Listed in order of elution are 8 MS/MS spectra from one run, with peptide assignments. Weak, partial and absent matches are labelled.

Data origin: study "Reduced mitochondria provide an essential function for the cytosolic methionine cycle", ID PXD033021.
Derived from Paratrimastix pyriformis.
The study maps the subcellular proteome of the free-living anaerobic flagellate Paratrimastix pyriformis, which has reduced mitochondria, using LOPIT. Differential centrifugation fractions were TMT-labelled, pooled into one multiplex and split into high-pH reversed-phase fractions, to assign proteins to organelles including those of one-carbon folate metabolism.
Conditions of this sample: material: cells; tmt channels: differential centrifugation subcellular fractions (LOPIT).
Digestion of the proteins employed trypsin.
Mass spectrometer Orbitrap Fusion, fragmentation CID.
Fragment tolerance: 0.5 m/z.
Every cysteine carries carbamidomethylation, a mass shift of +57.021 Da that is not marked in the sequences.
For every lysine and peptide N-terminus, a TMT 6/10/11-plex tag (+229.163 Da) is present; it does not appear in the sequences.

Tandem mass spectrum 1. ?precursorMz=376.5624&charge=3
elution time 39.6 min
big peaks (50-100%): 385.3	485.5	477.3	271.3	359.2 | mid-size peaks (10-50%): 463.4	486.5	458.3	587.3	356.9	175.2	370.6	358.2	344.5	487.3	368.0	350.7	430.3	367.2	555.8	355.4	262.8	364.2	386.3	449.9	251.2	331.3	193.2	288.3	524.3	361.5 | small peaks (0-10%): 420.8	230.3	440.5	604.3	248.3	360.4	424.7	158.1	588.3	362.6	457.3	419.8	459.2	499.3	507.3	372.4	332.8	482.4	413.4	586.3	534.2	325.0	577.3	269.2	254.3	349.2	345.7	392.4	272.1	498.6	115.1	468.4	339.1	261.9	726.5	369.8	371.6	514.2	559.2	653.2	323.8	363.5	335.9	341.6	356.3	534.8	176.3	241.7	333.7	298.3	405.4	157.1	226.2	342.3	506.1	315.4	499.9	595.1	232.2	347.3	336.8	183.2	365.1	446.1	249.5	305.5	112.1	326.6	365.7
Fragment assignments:
175.2,y1
288.3,y2
385.3,y3
193.2,y3^2
271.3,y4^2
359.2,b1
458.3,b2
587.3,b3
420.8,b5^2
477.3,b6^2
158.1,y1-NH3
367.2,y3-H2O
331.3,a1
430.3,a2
370.6,prec-H2O^3
360.4,b1 iso1
386.3,y3 iso1
459.2,b2 iso1
588.3,b3 iso1
Interpretation: EVERPLR
Probability: 0.90
Mods: only the fixed ones | Order not shown by the fragments: none

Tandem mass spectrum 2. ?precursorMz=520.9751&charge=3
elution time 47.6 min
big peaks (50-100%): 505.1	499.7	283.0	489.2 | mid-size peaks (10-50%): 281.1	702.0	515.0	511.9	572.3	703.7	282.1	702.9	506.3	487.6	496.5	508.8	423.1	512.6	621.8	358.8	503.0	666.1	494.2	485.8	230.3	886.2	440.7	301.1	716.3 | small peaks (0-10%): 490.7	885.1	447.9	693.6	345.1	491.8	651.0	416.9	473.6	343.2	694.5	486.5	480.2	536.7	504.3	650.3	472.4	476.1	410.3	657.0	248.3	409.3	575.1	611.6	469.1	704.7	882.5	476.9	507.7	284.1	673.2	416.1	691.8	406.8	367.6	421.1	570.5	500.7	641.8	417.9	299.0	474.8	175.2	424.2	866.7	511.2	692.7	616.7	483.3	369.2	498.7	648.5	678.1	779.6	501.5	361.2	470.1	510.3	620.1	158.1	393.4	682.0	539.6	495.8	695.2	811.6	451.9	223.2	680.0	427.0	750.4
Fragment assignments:
175.2,y1
489.2,y5
716.3,y8
536.7,b6^2
572.3,b7^2
621.8,b8^2
358.8,y8^2 or b2^2
423.1,y9^2 or b3^2
487.6,b5^2 or y10^2
515.0,prec-H2O^3
Interpretation: KEEGAVAVGSR
Probability: 0.50

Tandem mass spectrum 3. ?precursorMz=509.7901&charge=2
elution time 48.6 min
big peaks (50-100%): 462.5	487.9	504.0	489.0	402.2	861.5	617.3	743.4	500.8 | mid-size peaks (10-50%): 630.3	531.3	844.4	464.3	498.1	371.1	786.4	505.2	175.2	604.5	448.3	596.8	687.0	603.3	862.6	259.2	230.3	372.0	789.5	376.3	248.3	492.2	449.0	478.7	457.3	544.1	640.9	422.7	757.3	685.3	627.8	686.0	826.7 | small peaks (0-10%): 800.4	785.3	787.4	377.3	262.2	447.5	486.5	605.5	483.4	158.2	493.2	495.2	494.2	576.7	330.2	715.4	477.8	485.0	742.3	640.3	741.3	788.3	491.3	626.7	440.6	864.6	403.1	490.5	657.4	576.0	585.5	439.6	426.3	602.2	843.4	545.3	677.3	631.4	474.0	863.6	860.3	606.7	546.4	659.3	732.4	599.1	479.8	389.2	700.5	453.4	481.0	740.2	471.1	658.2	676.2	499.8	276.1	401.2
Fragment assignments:
175.2,y1
276.1,y2
389.2,y3
617.3,y5
402.2,b2
630.3,b4
743.4,b5
844.4,b6
715.4,a5
500.8,prec-H2O^2
403.1,b2 iso1
631.4,b4 iso1
Interpretation: DGIDLTR
Probability: 0.55
Close rivals: GDIDLTR (confidence 0.10)
The order of two neighbouring residues is in doubt.

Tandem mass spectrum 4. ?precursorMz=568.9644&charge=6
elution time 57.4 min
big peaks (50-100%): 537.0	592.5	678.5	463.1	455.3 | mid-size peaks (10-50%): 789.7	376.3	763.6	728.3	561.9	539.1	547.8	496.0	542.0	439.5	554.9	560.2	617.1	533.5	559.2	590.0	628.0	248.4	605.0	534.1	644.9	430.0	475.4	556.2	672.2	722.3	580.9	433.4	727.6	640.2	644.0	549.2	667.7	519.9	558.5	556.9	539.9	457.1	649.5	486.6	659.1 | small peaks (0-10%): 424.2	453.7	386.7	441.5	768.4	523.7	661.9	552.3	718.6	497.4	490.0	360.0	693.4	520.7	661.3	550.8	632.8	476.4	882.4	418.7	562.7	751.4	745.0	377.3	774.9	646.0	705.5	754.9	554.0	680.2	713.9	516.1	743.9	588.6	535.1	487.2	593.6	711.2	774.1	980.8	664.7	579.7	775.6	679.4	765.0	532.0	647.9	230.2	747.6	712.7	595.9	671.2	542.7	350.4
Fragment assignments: no ion series assigned
Interpretation: not identified

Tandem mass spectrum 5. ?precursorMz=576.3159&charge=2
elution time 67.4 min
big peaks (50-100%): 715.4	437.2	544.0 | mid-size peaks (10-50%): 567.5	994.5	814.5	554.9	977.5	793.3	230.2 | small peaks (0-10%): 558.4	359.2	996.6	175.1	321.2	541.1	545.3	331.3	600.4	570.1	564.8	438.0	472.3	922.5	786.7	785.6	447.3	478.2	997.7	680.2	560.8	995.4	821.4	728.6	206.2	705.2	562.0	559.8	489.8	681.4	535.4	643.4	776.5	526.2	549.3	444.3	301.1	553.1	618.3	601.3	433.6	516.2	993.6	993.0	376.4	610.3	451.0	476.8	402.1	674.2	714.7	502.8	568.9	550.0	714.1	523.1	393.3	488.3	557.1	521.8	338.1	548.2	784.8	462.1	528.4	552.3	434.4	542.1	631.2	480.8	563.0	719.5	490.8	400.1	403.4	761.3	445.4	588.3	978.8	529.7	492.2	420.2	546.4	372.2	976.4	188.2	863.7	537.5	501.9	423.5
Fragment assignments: no ion series assigned
Interpretation: unidentified

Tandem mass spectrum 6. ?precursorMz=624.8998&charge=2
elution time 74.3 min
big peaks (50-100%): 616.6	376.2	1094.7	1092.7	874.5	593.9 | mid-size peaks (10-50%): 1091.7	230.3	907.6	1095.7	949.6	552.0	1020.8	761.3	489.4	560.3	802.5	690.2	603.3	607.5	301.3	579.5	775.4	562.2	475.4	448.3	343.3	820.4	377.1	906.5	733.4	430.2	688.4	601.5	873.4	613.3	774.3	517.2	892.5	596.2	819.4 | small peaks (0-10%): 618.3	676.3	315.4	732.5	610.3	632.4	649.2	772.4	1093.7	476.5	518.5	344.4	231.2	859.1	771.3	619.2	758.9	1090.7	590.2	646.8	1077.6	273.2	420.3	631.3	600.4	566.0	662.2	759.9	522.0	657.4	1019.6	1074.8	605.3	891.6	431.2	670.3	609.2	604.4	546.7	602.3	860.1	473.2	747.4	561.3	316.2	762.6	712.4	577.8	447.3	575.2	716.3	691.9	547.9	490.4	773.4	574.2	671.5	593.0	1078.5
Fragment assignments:
376.2,y1
475.4,y2
631.3,y4
732.5,y5
819.4,y6
906.5,y7
343.3,b1
430.2,b2
517.2,b3
618.3,b4
774.3,b6
873.4,b7
802.5,y6-NH3
600.4,b4-H2O
657.4,b5-H2O
315.4,a1
489.4,a3
377.1,y1 iso1
Interpretation: LSSTGVVK
Probability: 0.90
Mods: only the fixed ones | Order not shown by the fragments: G5-V6

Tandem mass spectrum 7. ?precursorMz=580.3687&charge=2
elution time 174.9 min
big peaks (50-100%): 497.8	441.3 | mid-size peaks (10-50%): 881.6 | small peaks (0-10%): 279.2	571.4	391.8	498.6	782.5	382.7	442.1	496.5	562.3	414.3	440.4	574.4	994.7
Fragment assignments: no ion series assigned
Interpretation: no confident match

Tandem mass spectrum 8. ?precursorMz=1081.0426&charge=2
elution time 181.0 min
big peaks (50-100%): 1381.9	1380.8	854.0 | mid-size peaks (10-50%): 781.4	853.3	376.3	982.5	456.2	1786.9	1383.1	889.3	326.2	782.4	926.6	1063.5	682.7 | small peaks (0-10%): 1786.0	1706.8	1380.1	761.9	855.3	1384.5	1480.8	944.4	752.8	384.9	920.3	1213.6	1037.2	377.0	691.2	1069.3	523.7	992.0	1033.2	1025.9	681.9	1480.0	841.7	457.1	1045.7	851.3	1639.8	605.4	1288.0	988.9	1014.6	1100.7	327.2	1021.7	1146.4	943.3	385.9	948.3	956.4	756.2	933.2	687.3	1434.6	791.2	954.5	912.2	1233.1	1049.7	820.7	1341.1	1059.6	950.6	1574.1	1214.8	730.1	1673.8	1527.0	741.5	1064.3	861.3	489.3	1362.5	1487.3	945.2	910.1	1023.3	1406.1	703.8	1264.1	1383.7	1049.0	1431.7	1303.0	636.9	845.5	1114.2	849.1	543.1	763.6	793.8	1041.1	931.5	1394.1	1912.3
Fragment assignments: no ion series assigned
Interpretation: unassigned